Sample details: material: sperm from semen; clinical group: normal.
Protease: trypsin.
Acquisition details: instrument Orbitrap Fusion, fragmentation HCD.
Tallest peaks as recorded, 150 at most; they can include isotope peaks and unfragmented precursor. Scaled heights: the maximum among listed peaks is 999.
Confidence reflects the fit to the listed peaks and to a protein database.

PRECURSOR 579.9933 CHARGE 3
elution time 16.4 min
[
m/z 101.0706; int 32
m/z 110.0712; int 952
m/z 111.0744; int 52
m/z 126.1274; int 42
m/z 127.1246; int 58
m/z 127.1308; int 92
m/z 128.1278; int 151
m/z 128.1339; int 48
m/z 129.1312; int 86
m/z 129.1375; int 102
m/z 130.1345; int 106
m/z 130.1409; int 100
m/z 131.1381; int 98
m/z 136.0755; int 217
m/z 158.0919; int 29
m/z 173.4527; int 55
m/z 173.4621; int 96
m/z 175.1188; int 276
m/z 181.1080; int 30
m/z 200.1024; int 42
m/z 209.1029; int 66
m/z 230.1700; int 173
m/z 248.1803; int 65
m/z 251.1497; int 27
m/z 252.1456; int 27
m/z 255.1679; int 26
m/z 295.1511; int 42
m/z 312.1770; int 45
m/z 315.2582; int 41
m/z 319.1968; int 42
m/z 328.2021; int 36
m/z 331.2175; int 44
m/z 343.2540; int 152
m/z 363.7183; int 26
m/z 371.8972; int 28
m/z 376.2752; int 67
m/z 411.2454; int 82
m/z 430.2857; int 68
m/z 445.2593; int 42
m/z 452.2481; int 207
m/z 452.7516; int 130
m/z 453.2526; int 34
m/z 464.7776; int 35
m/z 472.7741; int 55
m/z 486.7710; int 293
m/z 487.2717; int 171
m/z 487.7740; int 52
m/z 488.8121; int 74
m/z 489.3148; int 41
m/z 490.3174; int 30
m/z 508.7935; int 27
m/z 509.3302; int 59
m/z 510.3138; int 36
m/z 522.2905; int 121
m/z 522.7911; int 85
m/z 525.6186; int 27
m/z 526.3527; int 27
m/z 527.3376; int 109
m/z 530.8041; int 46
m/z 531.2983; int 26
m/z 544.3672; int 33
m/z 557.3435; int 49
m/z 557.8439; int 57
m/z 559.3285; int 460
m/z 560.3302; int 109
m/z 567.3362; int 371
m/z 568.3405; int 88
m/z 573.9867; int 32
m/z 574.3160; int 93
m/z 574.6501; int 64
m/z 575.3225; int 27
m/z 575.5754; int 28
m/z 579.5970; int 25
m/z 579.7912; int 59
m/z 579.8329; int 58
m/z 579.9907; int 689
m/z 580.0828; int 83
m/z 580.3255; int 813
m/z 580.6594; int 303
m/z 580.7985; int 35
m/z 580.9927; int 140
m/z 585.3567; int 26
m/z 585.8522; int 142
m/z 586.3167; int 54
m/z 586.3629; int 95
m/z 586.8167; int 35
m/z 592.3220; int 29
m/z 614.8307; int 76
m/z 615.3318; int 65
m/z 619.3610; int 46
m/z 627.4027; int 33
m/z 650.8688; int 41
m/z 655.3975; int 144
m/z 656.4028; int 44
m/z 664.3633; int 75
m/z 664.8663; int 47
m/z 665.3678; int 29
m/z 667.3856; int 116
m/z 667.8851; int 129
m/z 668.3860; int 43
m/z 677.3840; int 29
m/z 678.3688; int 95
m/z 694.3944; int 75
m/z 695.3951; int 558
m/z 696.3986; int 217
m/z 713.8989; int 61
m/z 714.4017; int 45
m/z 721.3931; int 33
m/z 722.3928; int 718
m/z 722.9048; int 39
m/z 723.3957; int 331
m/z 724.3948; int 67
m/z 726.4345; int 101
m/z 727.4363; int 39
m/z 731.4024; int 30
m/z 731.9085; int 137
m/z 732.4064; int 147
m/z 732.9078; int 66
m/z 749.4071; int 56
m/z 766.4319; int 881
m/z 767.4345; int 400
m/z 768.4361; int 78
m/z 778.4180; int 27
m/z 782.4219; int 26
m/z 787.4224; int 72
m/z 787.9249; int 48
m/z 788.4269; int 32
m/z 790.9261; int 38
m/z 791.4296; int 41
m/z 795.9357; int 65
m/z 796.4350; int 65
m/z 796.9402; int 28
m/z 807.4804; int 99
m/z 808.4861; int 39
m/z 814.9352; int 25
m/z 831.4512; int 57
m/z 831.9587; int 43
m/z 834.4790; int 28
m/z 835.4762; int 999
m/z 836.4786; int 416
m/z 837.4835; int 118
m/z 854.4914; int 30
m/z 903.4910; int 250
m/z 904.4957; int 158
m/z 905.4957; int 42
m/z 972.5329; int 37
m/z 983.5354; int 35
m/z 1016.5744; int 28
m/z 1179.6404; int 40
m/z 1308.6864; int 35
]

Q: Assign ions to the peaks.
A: 175.1188 y1, 312.1770 y2, 411.2454 y3, 510.3138 y4, 567.3362 y5, 695.3951 y6, 766.4319 y7, 903.4910 y8, 452.2481 y8(2+), 1016.5744 y9, 508.7935 y9(2+), 1179.6404 y10, 1308.6864 y11, 331.2175 b1, 430.2857 b2, 559.3285 b3, 722.3928 b4, 835.4762 b5, 972.5329 b6, 486.7710 b6(2+), 522.2905 b7(2+), 586.3167 b8(2+), 614.8307 b9(2+), 664.3633 b10(2+), 713.8989 b11(2+), 782.4219 b12(2+), 158.0919 y1-NH3, 295.1511 y2-NH3, 678.3688 y6-NH3, 749.4071 y7-NH3, 694.3944 a4, 807.4804 a5, 573.9867 parent-H2O(3+), 574.3160 parent-NH3(3+), 579.9907 parent(3+), 181.1080 int(HA-CO), 200.1024 int(AQ), 209.1029 int(HA), 251.1497 int(LH), 101.0706 imm(Q), 110.0712 imm(H), 136.0755 imm(Y), 230.1700 tag ion, 126.1274 reporter ion, 127.1246 reporter ion, 127.1308 reporter ion, 128.1278 reporter ion, 128.1339 reporter ion, 129.1312 reporter ion, 129.1375 reporter ion, 130.1345 reporter ion, 130.1409 reporter ion, 131.1381 reporter ion, 111.0744 imm(H) isotope, 452.7516 y8(2+) isotope, 453.2526 y8(2+) 2nd isotope, 487.2717 b6(2+) isotope, 487.7740 b6(2+) 2nd isotope, 522.7911 b7(2+) isotope, 560.3302 b3 isotope, 568.3405 y5 isotope, 574.6501 parent-NH3(3+) isotope, 580.3255 parent(3+) isotope, 580.6594 parent(3+) 2nd isotope, 580.9927 parent(3+) 3rd isotope, 586.8167 b8(2+) isotope, 615.3318 b9(2+) isotope, 664.8663 b10(2+) isotope, 665.3678 b10(2+) 2nd isotope, 696.3986 y6 isotope, 714.4017 b11(2+) isotope, 723.3957 b4 isotope, 724.3948 b4 2nd isotope, 767.4345 y7 isotope, 768.4361 y7 2nd isotope, 808.4861 a5 isotope, 836.4786 b5 isotope, 837.4835 b5 2nd isotope, 904.4957 y8 isotope, 905.4957 y8 2nd isotope

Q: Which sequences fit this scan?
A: [+229.1629]-TVEYLHAQGVVHR
Conf.: 0.99
Other contenders: -
Apparently also in the isolation window: [+229.1629]-IPSQAQEYGHK[+229.1629]ENK[+229.1629] (4+), giving 376.2752 y1, 490.3174 y2, 527.3376 b3, 619.3610 y3, 655.3975 b4, 726.4345 b5, 854.4914 b6, 983.5354 b7